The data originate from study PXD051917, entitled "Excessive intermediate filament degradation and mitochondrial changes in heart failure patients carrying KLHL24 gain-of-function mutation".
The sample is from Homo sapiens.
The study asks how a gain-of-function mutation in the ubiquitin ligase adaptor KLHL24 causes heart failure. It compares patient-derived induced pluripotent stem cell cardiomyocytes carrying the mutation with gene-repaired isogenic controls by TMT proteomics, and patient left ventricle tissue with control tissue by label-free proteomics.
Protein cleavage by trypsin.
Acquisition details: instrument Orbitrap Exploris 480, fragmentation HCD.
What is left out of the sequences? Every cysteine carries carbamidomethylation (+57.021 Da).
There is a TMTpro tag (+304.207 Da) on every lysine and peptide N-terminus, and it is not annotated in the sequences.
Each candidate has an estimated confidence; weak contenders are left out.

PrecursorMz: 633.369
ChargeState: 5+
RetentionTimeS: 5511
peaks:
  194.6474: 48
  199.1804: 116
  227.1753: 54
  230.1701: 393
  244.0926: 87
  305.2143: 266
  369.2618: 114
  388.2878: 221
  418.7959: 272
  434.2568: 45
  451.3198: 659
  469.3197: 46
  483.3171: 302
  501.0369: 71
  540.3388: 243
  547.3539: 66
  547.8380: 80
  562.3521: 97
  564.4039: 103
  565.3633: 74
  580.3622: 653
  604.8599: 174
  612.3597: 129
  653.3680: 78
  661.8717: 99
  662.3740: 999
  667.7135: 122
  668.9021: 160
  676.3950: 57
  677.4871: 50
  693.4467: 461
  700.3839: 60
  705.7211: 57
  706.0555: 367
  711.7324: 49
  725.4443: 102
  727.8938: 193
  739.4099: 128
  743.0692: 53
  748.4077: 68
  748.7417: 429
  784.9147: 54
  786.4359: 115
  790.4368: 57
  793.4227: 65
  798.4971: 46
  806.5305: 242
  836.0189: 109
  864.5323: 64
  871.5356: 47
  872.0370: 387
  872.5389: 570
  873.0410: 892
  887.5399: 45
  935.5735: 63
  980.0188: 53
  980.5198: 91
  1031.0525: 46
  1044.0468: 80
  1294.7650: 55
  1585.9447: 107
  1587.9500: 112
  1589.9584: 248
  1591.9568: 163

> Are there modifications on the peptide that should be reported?
Negative.

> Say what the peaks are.
internal IL-CO 199.1804; internal IL 227.1753; internal EN 244.0926; tag ion 305.2143; b1++ 369.2618; b2++ 418.7959; y1 451.3198; b3++ 483.3171; b4++ 540.3388; internal NK 547.3539; y2-H2O 562.3521; y2 580.3622; b5++ 604.8599; b6-H2O++ 653.3680; b6++ 662.3740; b9+++ 667.7135; internal KDQ 676.3950; y3 693.4467; b10+++ 706.0555; b7++ 727.8938; b11+++ 748.7417; b8++ 784.9147; b12+++ 786.4359; internal NKDQ 790.4368; internal DMNK 793.4227; y4 806.5305

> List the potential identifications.
KVENEDMNKDQILLEK
P(correct): 99%

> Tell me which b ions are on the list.
b1, b2, b3, b4, b5, b6, b7, b8, b9, b10, b11 and b12.